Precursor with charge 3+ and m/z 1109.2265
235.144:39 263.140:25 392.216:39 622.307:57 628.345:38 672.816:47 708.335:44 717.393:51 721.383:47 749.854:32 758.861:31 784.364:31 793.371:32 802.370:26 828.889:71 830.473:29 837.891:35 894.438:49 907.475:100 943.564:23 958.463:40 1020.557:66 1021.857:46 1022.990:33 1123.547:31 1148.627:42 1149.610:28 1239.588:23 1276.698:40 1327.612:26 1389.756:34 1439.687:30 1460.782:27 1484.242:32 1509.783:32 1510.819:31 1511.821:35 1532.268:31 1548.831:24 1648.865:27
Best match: VYPPYNIYVSAHSDATSALQQISVVTESGTK [90%]
PTMs: none
Calculated mass: 3324.6514 Da
Cleavages seen: 11 of 30
Neutral mass: 3324.658 Da
Order not shown by the fragments: V1-Y2, P3-A15, T16-S17, S23-V24, T26-E27, S28-K31
Identified fragments: 235.144 (a2) | 263.140 (b2) | 392.216 (y4) | 622.307 (y6) | 721.383 (y7) | 907.475 (y9) | 1020.557 (y10) | 1021.857 (y29+++) | 1148.627 (y11) | 1276.698 (y12) | 1389.756 (y13) | 1460.782 (y14) | 1532.268 (y29++) | 1648.865 (y16)

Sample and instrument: enzyme=trypsin. The experiment used HCD for fragmentation.